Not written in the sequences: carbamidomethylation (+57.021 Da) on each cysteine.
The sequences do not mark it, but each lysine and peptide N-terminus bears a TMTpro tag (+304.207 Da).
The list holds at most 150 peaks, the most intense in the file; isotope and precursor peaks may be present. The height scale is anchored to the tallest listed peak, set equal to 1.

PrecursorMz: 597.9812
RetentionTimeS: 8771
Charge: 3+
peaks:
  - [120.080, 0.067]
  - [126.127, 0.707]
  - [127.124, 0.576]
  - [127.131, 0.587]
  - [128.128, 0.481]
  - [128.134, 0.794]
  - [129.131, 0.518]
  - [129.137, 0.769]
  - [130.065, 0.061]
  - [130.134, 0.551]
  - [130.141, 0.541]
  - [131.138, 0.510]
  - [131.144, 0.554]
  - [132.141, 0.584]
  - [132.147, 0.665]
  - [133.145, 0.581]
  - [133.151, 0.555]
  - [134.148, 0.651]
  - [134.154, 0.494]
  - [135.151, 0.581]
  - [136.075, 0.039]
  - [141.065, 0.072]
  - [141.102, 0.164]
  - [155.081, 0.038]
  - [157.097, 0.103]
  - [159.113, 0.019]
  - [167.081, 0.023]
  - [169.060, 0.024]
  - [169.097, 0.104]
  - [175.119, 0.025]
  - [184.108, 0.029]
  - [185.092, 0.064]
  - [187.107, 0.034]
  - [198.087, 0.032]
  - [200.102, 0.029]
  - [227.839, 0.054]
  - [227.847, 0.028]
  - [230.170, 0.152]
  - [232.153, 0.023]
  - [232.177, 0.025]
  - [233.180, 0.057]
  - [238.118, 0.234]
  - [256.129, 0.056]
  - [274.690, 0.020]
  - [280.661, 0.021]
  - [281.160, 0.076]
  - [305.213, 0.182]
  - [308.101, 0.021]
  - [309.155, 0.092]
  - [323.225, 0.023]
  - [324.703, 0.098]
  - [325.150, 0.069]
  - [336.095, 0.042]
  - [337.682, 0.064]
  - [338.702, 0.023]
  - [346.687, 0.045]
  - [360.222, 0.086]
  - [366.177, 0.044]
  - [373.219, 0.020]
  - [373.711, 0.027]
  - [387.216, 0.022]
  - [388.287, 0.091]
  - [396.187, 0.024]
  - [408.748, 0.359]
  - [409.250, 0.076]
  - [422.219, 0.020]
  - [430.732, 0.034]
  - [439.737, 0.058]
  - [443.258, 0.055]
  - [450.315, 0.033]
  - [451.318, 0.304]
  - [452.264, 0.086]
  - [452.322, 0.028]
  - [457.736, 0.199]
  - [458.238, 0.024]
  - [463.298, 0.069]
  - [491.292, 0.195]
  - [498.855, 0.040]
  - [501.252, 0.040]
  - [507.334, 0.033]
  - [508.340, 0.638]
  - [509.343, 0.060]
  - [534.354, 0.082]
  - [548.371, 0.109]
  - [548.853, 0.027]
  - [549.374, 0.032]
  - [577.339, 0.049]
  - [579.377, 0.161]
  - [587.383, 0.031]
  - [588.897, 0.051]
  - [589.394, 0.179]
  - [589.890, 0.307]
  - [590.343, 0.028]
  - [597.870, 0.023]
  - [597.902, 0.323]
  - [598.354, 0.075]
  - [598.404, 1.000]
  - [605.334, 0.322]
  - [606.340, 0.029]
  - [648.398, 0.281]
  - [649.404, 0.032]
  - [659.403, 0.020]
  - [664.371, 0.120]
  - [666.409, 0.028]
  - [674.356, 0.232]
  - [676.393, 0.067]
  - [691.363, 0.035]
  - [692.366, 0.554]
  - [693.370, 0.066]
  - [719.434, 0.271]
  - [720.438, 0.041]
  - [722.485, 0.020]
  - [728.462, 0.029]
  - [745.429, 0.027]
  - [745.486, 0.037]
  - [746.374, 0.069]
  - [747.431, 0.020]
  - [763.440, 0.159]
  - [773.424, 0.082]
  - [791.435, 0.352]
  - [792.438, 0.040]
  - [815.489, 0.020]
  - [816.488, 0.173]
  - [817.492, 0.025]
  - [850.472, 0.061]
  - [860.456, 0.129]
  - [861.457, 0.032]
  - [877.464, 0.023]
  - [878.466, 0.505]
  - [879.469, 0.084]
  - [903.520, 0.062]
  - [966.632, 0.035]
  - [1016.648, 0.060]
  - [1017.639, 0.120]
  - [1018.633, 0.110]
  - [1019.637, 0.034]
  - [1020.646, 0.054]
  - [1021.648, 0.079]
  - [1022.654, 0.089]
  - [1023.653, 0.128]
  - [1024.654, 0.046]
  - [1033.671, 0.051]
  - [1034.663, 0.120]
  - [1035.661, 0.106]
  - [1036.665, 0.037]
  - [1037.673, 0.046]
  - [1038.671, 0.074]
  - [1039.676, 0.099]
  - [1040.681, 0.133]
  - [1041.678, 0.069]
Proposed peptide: WNSVSPAS(+79.97)AGK
ID confidence: 0.99
Runners-up: none
Error: +0.2 ppm
Intensity explained: 76%
Bond coverage: 9 of 10
From protein: Protein LYRIC (MTDH, Q86UE4)
Protein positions: 304-314
Protein's organism: Homo sapiens
Annotated peaks:
- reporter, 128.134
- reporter, 129.137
- reporter, 126.127
- reporter, 132.147
- reporter, 134.148
- y2, 508.340
- reporter, 127.131
- reporter, 132.141
- reporter, 133.145
- reporter, 135.151
- reporter, 127.124
- reporter, 133.151
- b3, 692.366
- reporter, 131.144
- reporter, 130.134
- reporter, 130.141
- reporter, 129.131
- reporter, 131.138
- b5, 878.466
- reporter, 134.154
- reporter, 128.128
- y6-H3PO4++, 408.748
- b4, 791.435
- b2, 605.334
- y1, 451.318
- y4-H3PO4, 648.398
- y5-H3PO4, 719.434
- SPA-H2O internal, 238.118
- b3-H2O, 674.356
- y6++, 457.736
- b1, 491.292
- cleaved tag, 305.213
- y6-H3PO4, 816.488
- PA-CO internal, 141.102
- y3, 579.377
- a4, 763.440
- b5-H2O, 860.456
- a3, 664.371
- PA internal, 169.097
- SP-CO internal, 157.097
- y4-H3PO4++, 324.703
- y7-H3PO4++, 452.264
- y5-H3PO4++, 360.222
- b5 M+1, 879.469
- b4-H2O, 773.424
- y6-H3PO4++ M+1, 409.250
- a1, 463.298
- y4, 746.374
- b3 M+1, 693.370
- SP internal, 185.092
- y7-H3PO4, 903.520
- a5, 850.472
- y2 M+1, 509.343
- SPA internal, 256.129
- a2, 577.339
- PAS(+79.97) internal, 336.095
- y5-H3PO4 M+1, 720.438
- y7++, 501.252
- b4 M+1, 792.438
- SV internal, 187.107
- y4-H3PO4 M+1, 649.404
- b5-H2O M+1, 861.457
- b2 M+1, 606.340
- y1 M+1, 452.322
- y6-H3PO4 M+1, 817.492
- y6++ M+1, 458.238
- SP-H2O internal, 167.081
- SV-CO internal, 159.113

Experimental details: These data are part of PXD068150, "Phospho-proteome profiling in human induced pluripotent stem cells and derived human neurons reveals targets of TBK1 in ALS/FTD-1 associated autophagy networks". Species of origin: Homo sapiens. Sample conditions: method: TMTpro 18-plex, Orbitrap HCD MS2. Protease used: trypsin. The fragments were produced by HCD.